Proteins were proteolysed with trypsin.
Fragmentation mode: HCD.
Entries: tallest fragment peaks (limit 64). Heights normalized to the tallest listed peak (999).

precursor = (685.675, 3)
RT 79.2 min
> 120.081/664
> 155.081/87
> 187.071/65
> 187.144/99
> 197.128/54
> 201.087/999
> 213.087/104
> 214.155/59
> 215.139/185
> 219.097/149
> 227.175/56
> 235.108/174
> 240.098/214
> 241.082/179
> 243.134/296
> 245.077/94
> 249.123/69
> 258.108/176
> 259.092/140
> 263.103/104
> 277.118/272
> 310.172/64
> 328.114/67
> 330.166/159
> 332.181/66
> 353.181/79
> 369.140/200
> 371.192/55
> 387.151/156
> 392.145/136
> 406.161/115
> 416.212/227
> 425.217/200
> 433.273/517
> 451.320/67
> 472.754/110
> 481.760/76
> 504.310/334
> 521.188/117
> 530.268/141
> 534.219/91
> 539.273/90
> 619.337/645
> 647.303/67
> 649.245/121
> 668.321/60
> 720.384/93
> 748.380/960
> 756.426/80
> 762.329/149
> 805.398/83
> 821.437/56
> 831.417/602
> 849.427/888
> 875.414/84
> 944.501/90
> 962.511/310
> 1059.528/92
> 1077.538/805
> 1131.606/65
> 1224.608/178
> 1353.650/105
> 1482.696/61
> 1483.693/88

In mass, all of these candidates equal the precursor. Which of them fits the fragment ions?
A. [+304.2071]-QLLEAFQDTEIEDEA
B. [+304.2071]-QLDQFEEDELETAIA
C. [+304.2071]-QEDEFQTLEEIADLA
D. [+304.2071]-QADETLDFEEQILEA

D. Number of matched b and y ions: 2 for A, 1 for B, 1 for C and 13 for D.

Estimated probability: 0.99
Marked peaks:
y2 219.10
y3 332.18
y7 831.42
b1 433.27
b2 504.31
b3 619.34
b4 748.38
b5 849.43
b6 962.51
b7 1077.54
b8 1224.61
b9 1353.65
b10 1482.70
y2-H2O 201.09
b6-H2O 944.50
b7-H2O 1059.53
a4 720.38
a5 821.44
int. AD 187.07
int. TL-CO 187.14
int. TL-H2O 197.13
int. TL 215.14
int. IL 227.18
int. DF-CO 235.11
int. EQ-H2O 240.10
int. EE-H2O 241.08
int. LE 243.13
int. DE 245.08
int. FE-CO 249.12
int. EQ 258.11
int. EE 259.09
int. DF 263.10
int. FE 277.12
int. TLD 330.17
int. EQI-H2O 353.18
int. EEQ-H2O 369.14
int. EQI 371.19
int. EEQ 387.15
int. DFE 392.15
int. FEE 406.16
int. DFEE 521.19
int. FEEQ 534.22
immonium F 120.08
b10 13C 1483.69